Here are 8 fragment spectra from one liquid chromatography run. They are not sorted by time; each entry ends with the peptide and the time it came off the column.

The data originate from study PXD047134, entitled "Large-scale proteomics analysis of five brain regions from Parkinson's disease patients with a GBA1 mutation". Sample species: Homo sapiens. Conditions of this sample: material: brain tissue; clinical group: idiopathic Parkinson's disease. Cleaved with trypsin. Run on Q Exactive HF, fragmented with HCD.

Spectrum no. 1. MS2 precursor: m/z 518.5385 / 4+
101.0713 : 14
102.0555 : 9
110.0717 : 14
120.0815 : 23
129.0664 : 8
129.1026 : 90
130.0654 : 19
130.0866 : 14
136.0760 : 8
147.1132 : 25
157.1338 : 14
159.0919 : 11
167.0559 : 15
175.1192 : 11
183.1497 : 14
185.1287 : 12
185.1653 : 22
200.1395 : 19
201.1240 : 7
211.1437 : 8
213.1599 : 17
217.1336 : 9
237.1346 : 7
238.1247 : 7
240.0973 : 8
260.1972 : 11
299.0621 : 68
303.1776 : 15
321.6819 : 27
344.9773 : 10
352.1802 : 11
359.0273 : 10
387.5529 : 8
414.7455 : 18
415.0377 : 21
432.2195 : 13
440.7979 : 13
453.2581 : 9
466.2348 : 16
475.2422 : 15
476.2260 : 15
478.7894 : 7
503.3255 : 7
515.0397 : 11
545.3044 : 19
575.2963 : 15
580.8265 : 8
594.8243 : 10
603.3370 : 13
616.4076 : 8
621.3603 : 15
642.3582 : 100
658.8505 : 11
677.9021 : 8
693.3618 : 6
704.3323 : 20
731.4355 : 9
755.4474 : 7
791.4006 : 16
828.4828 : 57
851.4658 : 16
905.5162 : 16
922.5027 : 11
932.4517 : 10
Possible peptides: {"VLAKPHQMPWQLPLEQR": "confident"}
Interpreted peaks:
101.0713 : 14 (Imm-Q)
102.0555 : 9 (Imm-E)
110.0717 : 14 (Imm-H)
120.0815 : 23 (?)
129.0664 : 8 (?)
129.1026 : 90 (?)
130.0654 : 19 (?)
130.0866 : 14 (?)
136.0760 : 8 (?)
147.1132 : 25 (?)
157.1338 : 14 (?)
159.0919 : 11 (Imm-W)
167.0559 : 15 (?)
175.1192 : 11 (y(1))
183.1497 : 14 (?)
185.1287 : 12 (?)
185.1653 : 22 (a(2))
200.1395 : 19 (?)
201.1240 : 7 (?)
211.1437 : 8 (?)
213.1599 : 17 (b(2))
217.1336 : 9 (?)
237.1346 : 7 (?)
238.1247 : 7 (?)
240.0973 : 8 (?)
260.1972 : 11 (?)
299.0621 : 68 (?)
303.1776 : 15 (y(2))
321.6819 : 27 (y(5)²⁺)
344.9773 : 10 (?)
352.1802 : 11 (?)
359.0273 : 10 (?)
387.5529 : 8 (?)
414.7455 : 18 (?)
415.0377 : 21 (?)
432.2195 : 13 (y(3))
440.7979 : 13 (?)
453.2581 : 9 (b(8)²⁺)
466.2348 : 16 (?)
475.2422 : 15 (?)
476.2260 : 15 (?)
478.7894 : 7 (?)
503.3255 : 7 (?)
515.0397 : 11 (?)
545.3044 : 19 (y(4))
575.2963 : 15 (?)
580.8265 : 8 (?)
594.8243 : 10 (b(10)²⁺)
603.3370 : 13 (?)
616.4076 : 8 (?)
621.3603 : 15 (?)
642.3582 : 100 (y(5))
658.8505 : 11 (b(11)²⁺)
677.9021 : 8 (?)
693.3618 : 6 (?)
704.3323 : 20 (?)
731.4355 : 9 (?)
755.4474 : 7 (y(6))
791.4006 : 16 (?)
828.4828 : 57 (?)
851.4658 : 16 (?)
905.5162 : 16 (?)
922.5027 : 11 (?)
932.4517 : 10 (?)
Eluted at 119.7 min

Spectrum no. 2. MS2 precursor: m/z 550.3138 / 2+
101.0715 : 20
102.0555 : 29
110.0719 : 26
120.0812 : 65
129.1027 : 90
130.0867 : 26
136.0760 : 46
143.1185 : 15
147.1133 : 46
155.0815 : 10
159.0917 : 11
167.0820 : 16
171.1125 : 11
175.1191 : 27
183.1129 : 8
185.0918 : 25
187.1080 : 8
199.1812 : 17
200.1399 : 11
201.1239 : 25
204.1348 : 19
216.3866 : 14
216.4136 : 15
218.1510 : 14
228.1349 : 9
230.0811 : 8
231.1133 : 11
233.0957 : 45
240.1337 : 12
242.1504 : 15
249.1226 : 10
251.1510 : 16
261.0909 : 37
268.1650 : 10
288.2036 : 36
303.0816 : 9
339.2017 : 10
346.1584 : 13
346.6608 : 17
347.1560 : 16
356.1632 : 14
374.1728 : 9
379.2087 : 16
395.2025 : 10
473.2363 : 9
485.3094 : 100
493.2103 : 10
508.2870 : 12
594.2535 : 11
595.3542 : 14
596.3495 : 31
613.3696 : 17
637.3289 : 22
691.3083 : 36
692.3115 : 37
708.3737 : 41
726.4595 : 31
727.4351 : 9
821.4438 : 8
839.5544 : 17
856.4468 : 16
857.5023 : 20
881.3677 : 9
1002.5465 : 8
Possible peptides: {"EMIIQPGIAK": "confident"}
Interpreted peaks:
101.0715 : 20 (Imm-Q)
102.0555 : 29 (a(1))
110.0719 : 26 (?)
120.0812 : 65 (?)
129.1027 : 90 (y(1)-H2O)
130.0867 : 26 (y(1)-NH3)
136.0760 : 46 (?)
143.1185 : 15 (?)
147.1133 : 46 (y(1))
155.0815 : 10 (?)
159.0917 : 11 (?)
167.0820 : 16 (?)
171.1125 : 11 (?)
175.1191 : 27 (?)
183.1129 : 8 (?)
185.0918 : 25 (?)
187.1080 : 8 (?)
199.1812 : 17 (?)
200.1399 : 11 (y(2)-H2O)
201.1239 : 25 (y(2)-NH3)
204.1348 : 19 (?)
216.3866 : 14 (?)
216.4136 : 15 (?)
218.1510 : 14 (y(2))
228.1349 : 9 (?)
230.0811 : 8 (?)
231.1133 : 11 (?)
233.0957 : 45 (a(2))
240.1337 : 12 (?)
242.1504 : 15 (int. GIA)
249.1226 : 10 (?)
251.1510 : 16 (?)
261.0909 : 37 (b(2))
268.1650 : 10 (int. PGI)
288.2036 : 36 (?)
303.0816 : 9 (?)
339.2017 : 10 (int. IQP)
346.1584 : 13 (?)
346.6608 : 17 (?)
347.1560 : 16 (?)
356.1632 : 14 (b(3)-H2O)
374.1728 : 9 (b(3))
379.2087 : 16 (?)
395.2025 : 10 (?)
473.2363 : 9 (?)
485.3094 : 100 (y(5))
493.2103 : 10 (?)
508.2870 : 12 (?)
594.2535 : 11 (?)
595.3542 : 14 (?)
596.3495 : 31 (?)
613.3696 : 17 (y(6))
637.3289 : 22 (?)
691.3083 : 36 (?)
692.3115 : 37 (?)
708.3737 : 41 (?)
726.4595 : 31 (y(7))
727.4351 : 9 (?)
821.4438 : 8 (?)
839.5544 : 17 (?)
856.4468 : 16 (?)
857.5023 : 20 (?)
881.3677 : 9 (?)
1002.5465 : 8 (?)
Further peaks fit a co-eluting peptide: LHQVTFEVPTC(cam)EGK/3 at m/z 548.94, with 204.13 = y(2); 251.15 = b(2); 379.21 = b(3); 493.21 = y(4); 594.25 = y(5); 691.31 = y(6)
Eluted at 88.3 min

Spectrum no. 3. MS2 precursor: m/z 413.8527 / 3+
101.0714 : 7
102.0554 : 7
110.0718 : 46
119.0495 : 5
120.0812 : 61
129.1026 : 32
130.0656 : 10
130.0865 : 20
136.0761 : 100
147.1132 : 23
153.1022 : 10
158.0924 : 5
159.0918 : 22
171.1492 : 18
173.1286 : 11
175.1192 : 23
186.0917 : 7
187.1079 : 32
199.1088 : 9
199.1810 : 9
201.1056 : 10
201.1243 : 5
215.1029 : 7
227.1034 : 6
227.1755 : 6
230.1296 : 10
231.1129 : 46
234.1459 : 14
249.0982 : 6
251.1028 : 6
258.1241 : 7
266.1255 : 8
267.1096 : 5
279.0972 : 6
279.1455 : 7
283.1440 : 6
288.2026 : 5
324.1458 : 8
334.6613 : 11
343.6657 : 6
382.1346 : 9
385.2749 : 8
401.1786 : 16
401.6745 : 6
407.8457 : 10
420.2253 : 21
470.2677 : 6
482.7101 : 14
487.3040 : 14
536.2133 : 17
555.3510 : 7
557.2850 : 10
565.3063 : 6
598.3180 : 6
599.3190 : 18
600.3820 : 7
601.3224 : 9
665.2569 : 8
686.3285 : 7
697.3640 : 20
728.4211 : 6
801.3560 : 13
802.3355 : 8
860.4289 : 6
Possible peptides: {"QFYDEHWSK": "confident"}
Interpreted peaks:
101.0714 : 7 (a(1))
102.0554 : 7 (Imm-E)
110.0718 : 46 (Imm-H)
119.0495 : 5 (?)
120.0812 : 61 (Imm-F)
129.1026 : 32 (y(1)-H2O)
130.0656 : 10 (?)
130.0865 : 20 (y(1)-NH3)
136.0761 : 100 (Imm-Y)
147.1132 : 23 (y(1))
153.1022 : 10 (?)
158.0924 : 5 (?)
159.0918 : 22 (Imm-W)
171.1492 : 18 (?)
173.1286 : 11 (?)
175.1192 : 23 (?)
186.0917 : 7 (?)
187.1079 : 32 (?)
199.1088 : 9 (?)
199.1810 : 9 (?)
201.1056 : 10 (?)
201.1243 : 5 (?)
215.1029 : 7 (?)
227.1034 : 6 (?)
227.1755 : 6 (?)
230.1296 : 10 (?)
231.1129 : 46 (?)
234.1459 : 14 (y(2))
249.0982 : 6 (int. EH-H2O)
251.1028 : 6 (int. YD-CO)
258.1241 : 7 (b(2)-H2O)
266.1255 : 8 (?)
267.1096 : 5 (int. EH)
279.0972 : 6 (int. YD)
279.1455 : 7 (y(4)²⁺)
283.1440 : 6 (?)
288.2026 : 5 (?)
324.1458 : 8 (int. HW)
334.6613 : 11 (y(5)-H2O²⁺)
343.6657 : 6 (y(5)²⁺)
382.1346 : 9 (int. DEH)
385.2749 : 8 (?)
401.1786 : 16 (y(6)²⁺)
401.6745 : 6 (?)
407.8457 : 10 (p-H2O³⁺)
420.2253 : 21 (y(3))
470.2677 : 6 (?)
482.7101 : 14 (y(7)²⁺)
487.3040 : 14 (?)
536.2133 : 17 (b(4)-H2O)
555.3510 : 7 (?)
557.2850 : 10 (y(4))
565.3063 : 6 (?)
598.3180 : 6 (?)
599.3190 : 18 (?)
600.3820 : 7 (?)
601.3224 : 9 (?)
665.2569 : 8 (b(5)-H2O)
686.3285 : 7 (y(5))
697.3640 : 20 (?)
728.4211 : 6 (?)
801.3560 : 13 (y(6))
802.3355 : 8 (?)
860.4289 : 6 (?)
Eluted at 64.5 min

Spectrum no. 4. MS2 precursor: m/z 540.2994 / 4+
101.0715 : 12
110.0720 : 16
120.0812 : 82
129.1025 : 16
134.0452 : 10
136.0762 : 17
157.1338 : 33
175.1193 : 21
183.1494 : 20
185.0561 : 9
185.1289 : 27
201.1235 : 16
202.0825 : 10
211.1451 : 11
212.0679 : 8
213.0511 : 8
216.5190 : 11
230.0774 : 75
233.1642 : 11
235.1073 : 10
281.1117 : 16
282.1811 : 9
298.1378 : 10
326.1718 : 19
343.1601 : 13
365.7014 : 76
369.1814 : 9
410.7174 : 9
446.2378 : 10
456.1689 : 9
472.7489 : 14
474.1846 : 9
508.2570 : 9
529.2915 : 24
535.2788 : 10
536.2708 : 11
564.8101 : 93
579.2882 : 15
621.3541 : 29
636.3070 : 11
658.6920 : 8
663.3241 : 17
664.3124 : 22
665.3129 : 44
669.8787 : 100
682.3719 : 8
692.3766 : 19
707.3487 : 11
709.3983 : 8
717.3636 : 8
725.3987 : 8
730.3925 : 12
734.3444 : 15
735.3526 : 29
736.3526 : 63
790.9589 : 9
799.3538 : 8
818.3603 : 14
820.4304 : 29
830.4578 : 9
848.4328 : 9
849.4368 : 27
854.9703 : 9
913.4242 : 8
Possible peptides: {"LAAGHELQPLAIVDQRPSSR": "confident"}
Interpreted peaks:
101.0715 : 12 (Imm-Q)
110.0720 : 16 (Imm-H)
120.0812 : 82 (?)
129.1025 : 16 (?)
134.0452 : 10 (?)
136.0762 : 17 (?)
157.1338 : 33 (a(2))
175.1193 : 21 (y(1))
183.1494 : 20 (int. PL-CO)
185.0561 : 9 (?)
185.1289 : 27 (b(2))
201.1235 : 16 (?)
202.0825 : 10 (?)
211.1451 : 11 (int. PL)
212.0679 : 8 (?)
213.0511 : 8 (?)
216.5190 : 11 (?)
230.0774 : 75 (?)
233.1642 : 11 (?)
235.1073 : 10 (?)
281.1117 : 16 (?)
282.1811 : 9 (int. PLA)
298.1378 : 10 (?)
326.1718 : 19 (?)
343.1601 : 13 (int. VDQ)
365.7014 : 76 (y(6)²⁺)
369.1814 : 9 (?)
410.7174 : 9 (b(8)²⁺)
446.2378 : 10 (y(4))
456.1689 : 9 (?)
472.7489 : 14 (y(8)²⁺)
474.1846 : 9 (?)
508.2570 : 9 (?)
529.2915 : 24 (y(9)²⁺)
535.2788 : 10 (?)
536.2708 : 11 (?)
564.8101 : 93 (y(10)²⁺)
579.2882 : 15 (b(6))
621.3541 : 29 (y(11)²⁺)
636.3070 : 11 (?)
658.6920 : 8 (y(18)³⁺)
663.3241 : 17 (?)
664.3124 : 22 (?)
665.3129 : 44 (?)
669.8787 : 100 (y(12)²⁺)
682.3719 : 8 (y(19)³⁺)
692.3766 : 19 (b(7))
707.3487 : 11 (?)
709.3983 : 8 (?)
717.3636 : 8 (?)
725.3987 : 8 (y(13)-NH3²⁺)
730.3925 : 12 (y(6))
734.3444 : 15 (?)
735.3526 : 29 (?)
736.3526 : 63 (?)
790.9589 : 9 (?)
799.3538 : 8 (?)
818.3603 : 14 (?)
820.4304 : 29 (b(8))
830.4578 : 9 (?)
848.4328 : 9 (?)
849.4368 : 27 (?)
854.9703 : 9 (y(15)²⁺)
913.4242 : 8 (?)
Eluted at 104.6 min

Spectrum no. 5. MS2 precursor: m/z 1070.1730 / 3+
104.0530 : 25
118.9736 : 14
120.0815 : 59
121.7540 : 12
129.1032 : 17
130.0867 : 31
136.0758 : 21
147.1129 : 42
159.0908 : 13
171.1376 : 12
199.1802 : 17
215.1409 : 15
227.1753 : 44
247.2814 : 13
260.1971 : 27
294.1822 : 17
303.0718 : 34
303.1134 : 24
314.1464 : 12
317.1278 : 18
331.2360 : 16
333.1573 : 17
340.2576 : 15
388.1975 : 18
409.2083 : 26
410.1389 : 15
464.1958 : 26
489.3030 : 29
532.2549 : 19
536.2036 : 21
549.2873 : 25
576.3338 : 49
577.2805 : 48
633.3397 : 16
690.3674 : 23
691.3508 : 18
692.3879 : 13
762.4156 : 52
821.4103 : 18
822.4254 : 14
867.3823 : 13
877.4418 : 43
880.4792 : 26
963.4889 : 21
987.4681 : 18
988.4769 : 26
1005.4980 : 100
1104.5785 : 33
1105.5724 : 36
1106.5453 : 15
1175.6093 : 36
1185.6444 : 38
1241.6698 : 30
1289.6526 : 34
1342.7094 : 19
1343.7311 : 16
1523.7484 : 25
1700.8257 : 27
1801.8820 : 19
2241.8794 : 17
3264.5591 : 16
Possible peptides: {"GAMGFILMYDITNEESFNAVQDWSTQIK": "confident"}
Interpreted peaks:
104.0530 : 25 (Imm-M)
118.9736 : 14 (?)
120.0815 : 59 (Imm-F)
121.7540 : 12 (?)
129.1032 : 17 (y(1)-H2O)
130.0867 : 31 (y(1)-NH3)
136.0758 : 21 (Imm-Y)
147.1129 : 42 (y(1))
159.0908 : 13 (Imm-W)
171.1376 : 12 (?)
199.1802 : 17 (?)
215.1409 : 15 (int. IT)
227.1753 : 44 (?)
247.2814 : 13 (?)
260.1971 : 27 (y(2))
294.1822 : 17 (?)
303.0718 : 34 (?)
303.1134 : 24 (?)
314.1464 : 12 (?)
317.1278 : 18 (b(4))
331.2360 : 16 (?)
333.1573 : 17 (int. FNA)
340.2576 : 15 (?)
388.1975 : 18 (?)
409.2083 : 26 (?)
410.1389 : 15 (int. MYD)
464.1958 : 26 (b(5))
489.3030 : 29 (y(4))
532.2549 : 19 (?)
536.2036 : 21 (?)
549.2873 : 25 (a(6))
576.3338 : 49 (y(5))
577.2805 : 48 (b(6))
633.3397 : 16 (?)
690.3674 : 23 (b(7))
691.3508 : 18 (?)
692.3879 : 13 (?)
762.4156 : 52 (y(6))
821.4103 : 18 (b(8))
822.4254 : 14 (?)
867.3823 : 13 (?)
877.4418 : 43 (y(7))
880.4792 : 26 (?)
963.4889 : 21 (?)
987.4681 : 18 (?)
988.4769 : 26 (y(8)-NH3)
1005.4980 : 100 (y(8))
1104.5785 : 33 (y(9))
1105.5724 : 36 (y(9) isotope)
1106.5453 : 15 (?)
1175.6093 : 36 (y(10))
1185.6444 : 38 (?)
1241.6698 : 30 (?)
1289.6526 : 34 (y(11))
1342.7094 : 19 (?)
1343.7311 : 16 (?)
1523.7484 : 25 (y(13))
1700.8257 : 27 (?)
1801.8820 : 19 (?)
2241.8794 : 17 (?)
3264.5591 : 16 (?)
Further peaks fit a co-eluting peptide: IIITGDEDVDQDQALALAIK/2 at m/z 1071.08, with 227.18 = b(2); 331.24 = y(3); 340.26 = b(3); 1185.64 = y(11); 1700.83 = y(16); 1801.88 = y(17)
Eluted at 172.8 min

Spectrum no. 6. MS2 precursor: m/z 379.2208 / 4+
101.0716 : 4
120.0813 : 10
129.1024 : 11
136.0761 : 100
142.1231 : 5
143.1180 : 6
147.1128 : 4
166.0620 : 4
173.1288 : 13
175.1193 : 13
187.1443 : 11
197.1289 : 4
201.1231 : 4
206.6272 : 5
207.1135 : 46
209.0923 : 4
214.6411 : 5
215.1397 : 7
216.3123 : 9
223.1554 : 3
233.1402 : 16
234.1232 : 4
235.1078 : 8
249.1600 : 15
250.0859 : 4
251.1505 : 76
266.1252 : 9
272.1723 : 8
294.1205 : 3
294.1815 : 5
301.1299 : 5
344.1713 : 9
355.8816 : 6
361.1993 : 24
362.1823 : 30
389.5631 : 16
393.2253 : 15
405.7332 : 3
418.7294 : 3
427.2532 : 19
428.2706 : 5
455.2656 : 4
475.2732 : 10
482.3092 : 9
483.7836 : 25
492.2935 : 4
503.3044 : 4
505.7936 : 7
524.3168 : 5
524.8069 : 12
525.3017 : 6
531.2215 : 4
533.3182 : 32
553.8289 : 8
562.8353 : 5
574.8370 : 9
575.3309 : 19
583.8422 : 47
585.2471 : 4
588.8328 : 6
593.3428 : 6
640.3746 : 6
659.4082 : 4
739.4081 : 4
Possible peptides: {"AYLTVLGRPDRPR": "confident"}
Interpreted peaks:
101.0716 : 4 (?)
120.0813 : 10 (?)
129.1024 : 11 (?)
136.0761 : 100 (Imm-Y)
142.1231 : 5 (?)
143.1180 : 6 (?)
147.1128 : 4 (?)
166.0620 : 4 (?)
173.1288 : 13 (int. TV-CO)
175.1193 : 13 (y(1))
187.1443 : 11 (int. LT-CO)
197.1289 : 4 (int. LT-H2O)
201.1231 : 4 (int. TV)
206.6272 : 5 (?)
207.1135 : 46 (a(2))
209.0923 : 4 (?)
214.6411 : 5 (y(3)²⁺)
215.1397 : 7 (int. LT)
216.3123 : 9 (?)
223.1554 : 3 (?)
233.1402 : 16 (?)
234.1232 : 4 (?)
235.1078 : 8 (b(2))
249.1600 : 15 (?)
250.0859 : 4 (?)
251.1505 : 76 (?)
266.1252 : 9 (?)
272.1723 : 8 (y(2))
294.1205 : 3 (?)
294.1815 : 5 (?)
301.1299 : 5 (?)
344.1713 : 9 (?)
355.8816 : 6 (y(9)³⁺)
361.1993 : 24 (?)
362.1823 : 30 (?)
389.5631 : 16 (y(10)³⁺)
393.2253 : 15 (?)
405.7332 : 3 (?)
418.7294 : 3 (y(7)-NH3²⁺)
427.2532 : 19 (?)
428.2706 : 5 (y(3))
455.2656 : 4 (?)
475.2732 : 10 (y(8)-NH3²⁺)
482.3092 : 9 (?)
483.7836 : 25 (y(8)²⁺)
492.2935 : 4 (?)
503.3044 : 4 (?)
505.7936 : 7 (?)
524.3168 : 5 (y(9)-H2O²⁺)
524.8069 : 12 (y(9)-NH3²⁺)
525.3017 : 6 (?)
531.2215 : 4 (?)
533.3182 : 32 (y(9)²⁺)
553.8289 : 8 (?)
562.8353 : 5 (?)
574.8370 : 9 (y(10)-H2O²⁺)
575.3309 : 19 (y(10)-NH3²⁺)
583.8422 : 47 (y(10)²⁺)
585.2471 : 4 (?)
588.8328 : 6 (?)
593.3428 : 6 (?)
640.3746 : 6 (?)
659.4082 : 4 (?)
739.4081 : 4 (?)
Eluted at 74.6 min

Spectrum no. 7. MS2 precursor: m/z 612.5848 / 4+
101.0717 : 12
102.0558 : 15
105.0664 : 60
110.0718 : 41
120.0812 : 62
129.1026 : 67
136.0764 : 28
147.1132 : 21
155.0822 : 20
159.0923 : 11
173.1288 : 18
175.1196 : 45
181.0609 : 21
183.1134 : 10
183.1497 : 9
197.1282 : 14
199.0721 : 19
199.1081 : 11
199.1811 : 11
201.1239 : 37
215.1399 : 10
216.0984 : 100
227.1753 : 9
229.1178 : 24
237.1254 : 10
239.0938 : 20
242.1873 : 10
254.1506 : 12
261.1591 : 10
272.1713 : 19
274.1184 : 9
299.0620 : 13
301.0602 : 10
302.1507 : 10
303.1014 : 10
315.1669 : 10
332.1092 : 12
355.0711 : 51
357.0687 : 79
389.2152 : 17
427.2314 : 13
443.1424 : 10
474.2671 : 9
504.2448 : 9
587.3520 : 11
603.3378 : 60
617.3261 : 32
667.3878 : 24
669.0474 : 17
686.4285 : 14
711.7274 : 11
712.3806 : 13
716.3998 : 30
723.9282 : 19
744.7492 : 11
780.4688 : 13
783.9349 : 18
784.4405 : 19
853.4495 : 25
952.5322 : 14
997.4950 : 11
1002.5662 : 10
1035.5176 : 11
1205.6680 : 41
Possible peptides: {"SQVETDDLILKPGVVHVIDVDR": "confident"}
Interpreted peaks:
101.0717 : 12 (Imm-Q)
102.0558 : 15 (Imm-E)
105.0664 : 60 (?)
110.0718 : 41 (Imm-H)
120.0812 : 62 (?)
129.1026 : 67 (?)
136.0764 : 28 (?)
147.1132 : 21 (?)
155.0822 : 20 (?)
159.0923 : 11 (?)
173.1288 : 18 (?)
175.1196 : 45 (y(1))
181.0609 : 21 (?)
183.1134 : 10 (?)
183.1497 : 9 (?)
197.1282 : 14 (?)
199.0721 : 19 (b(2)-NH3)
199.1081 : 11 (?)
199.1811 : 11 (?)
201.1239 : 37 (?)
215.1399 : 10 (?)
216.0984 : 100 (b(2))
227.1753 : 9 (?)
229.1178 : 24 (?)
237.1254 : 10 (?)
239.0938 : 20 (?)
242.1873 : 10 (?)
254.1506 : 12 (int. PGV)
261.1591 : 10 (?)
272.1713 : 19 (?)
274.1184 : 9 (?)
299.0620 : 13 (?)
301.0602 : 10 (?)
302.1507 : 10 (?)
303.1014 : 10 (?)
315.1669 : 10 (b(3))
332.1092 : 12 (int. TDD)
355.0711 : 51 (?)
357.0687 : 79 (?)
389.2152 : 17 (y(3))
427.2314 : 13 (y(7)²⁺)
443.1424 : 10 (?)
474.2671 : 9 (?)
504.2448 : 9 (y(4))
587.3520 : 11 (?)
603.3378 : 60 (y(11)²⁺)
617.3261 : 32 (y(5))
667.3878 : 24 (y(12)²⁺)
669.0474 : 17 (?)
686.4285 : 14 (?)
711.7274 : 11 (y(19)³⁺)
712.3806 : 13 (?)
716.3998 : 30 (y(6))
723.9282 : 19 (y(13)²⁺)
744.7492 : 11 (y(20)³⁺)
780.4688 : 13 (y(14)²⁺)
783.9349 : 18 (?)
784.4405 : 19 (?)
853.4495 : 25 (y(7))
952.5322 : 14 (y(8))
997.4950 : 11 (?)
1002.5662 : 10 (y(18)²⁺)
1035.5176 : 11 (?)
1205.6680 : 41 (y(11))
Eluted at 132.2 min

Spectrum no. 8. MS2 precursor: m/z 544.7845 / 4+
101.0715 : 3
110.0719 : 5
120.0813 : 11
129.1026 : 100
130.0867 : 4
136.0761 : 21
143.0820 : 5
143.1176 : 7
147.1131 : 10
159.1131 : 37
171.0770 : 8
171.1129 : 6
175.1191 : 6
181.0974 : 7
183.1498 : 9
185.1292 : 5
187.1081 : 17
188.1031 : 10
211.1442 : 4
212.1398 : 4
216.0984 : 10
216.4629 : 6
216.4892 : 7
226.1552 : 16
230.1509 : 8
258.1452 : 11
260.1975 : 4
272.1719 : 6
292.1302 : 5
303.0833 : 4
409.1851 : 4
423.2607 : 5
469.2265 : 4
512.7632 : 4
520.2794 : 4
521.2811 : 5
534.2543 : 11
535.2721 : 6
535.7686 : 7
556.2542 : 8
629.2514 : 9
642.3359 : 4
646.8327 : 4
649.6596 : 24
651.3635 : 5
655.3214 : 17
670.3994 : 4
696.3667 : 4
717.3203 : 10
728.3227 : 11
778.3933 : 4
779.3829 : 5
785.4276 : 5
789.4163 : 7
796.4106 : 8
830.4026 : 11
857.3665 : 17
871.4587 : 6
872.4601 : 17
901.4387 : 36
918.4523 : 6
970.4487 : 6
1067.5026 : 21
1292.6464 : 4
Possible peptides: {"TKPSSHFVPKPIEVC(cam)MYR": "confident"}
Interpreted peaks:
101.0715 : 3 (?)
110.0719 : 5 (Imm-H)
120.0813 : 11 (Imm-F)
129.1026 : 100 (?)
130.0867 : 4 (?)
136.0761 : 21 (Imm-Y)
143.0820 : 5 (?)
143.1176 : 7 (?)
147.1131 : 10 (?)
159.1131 : 37 (?)
171.0770 : 8 (?)
171.1129 : 6 (?)
175.1191 : 6 (y(1))
181.0974 : 7 (?)
183.1498 : 9 (?)
185.1292 : 5 (?)
187.1081 : 17 (?)
188.1031 : 10 (?)
211.1442 : 4 (?)
212.1398 : 4 (b(2)-H2O)
216.0984 : 10 (?)
216.4629 : 6 (?)
216.4892 : 7 (?)
226.1552 : 16 (?)
230.1509 : 8 (b(2))
258.1452 : 11 (?)
260.1975 : 4 (?)
272.1719 : 6 (?)
292.1302 : 5 (?)
303.0833 : 4 (?)
409.1851 : 4 (int. PSSH)
423.2607 : 5 (?)
469.2265 : 4 (y(3))
512.7632 : 4 (?)
520.2794 : 4 (?)
521.2811 : 5 (?)
534.2543 : 11 (y(8)²⁺)
535.2721 : 6 (?)
535.7686 : 7 (?)
556.2542 : 8 (int. PSSHF)
629.2514 : 9 (y(4))
642.3359 : 4 (?)
646.8327 : 4 (y(10)²⁺)
649.6596 : 24 (y(16)³⁺)
651.3635 : 5 (?)
655.3214 : 17 (int. PSSHFV)
670.3994 : 4 (?)
696.3667 : 4 (y(11)²⁺)
717.3203 : 10 (?)
728.3227 : 11 (y(5))
778.3933 : 4 (?)
779.3829 : 5 (?)
785.4276 : 5 (?)
789.4163 : 7 (?)
796.4106 : 8 (?)
830.4026 : 11 (?)
857.3665 : 17 (y(6))
871.4587 : 6 (?)
872.4601 : 17 (?)
901.4387 : 36 (?)
918.4523 : 6 (?)
970.4487 : 6 (y(7))
1067.5026 : 21 (y(8))
1292.6464 : 4 (y(10))
Eluted at 89.6 min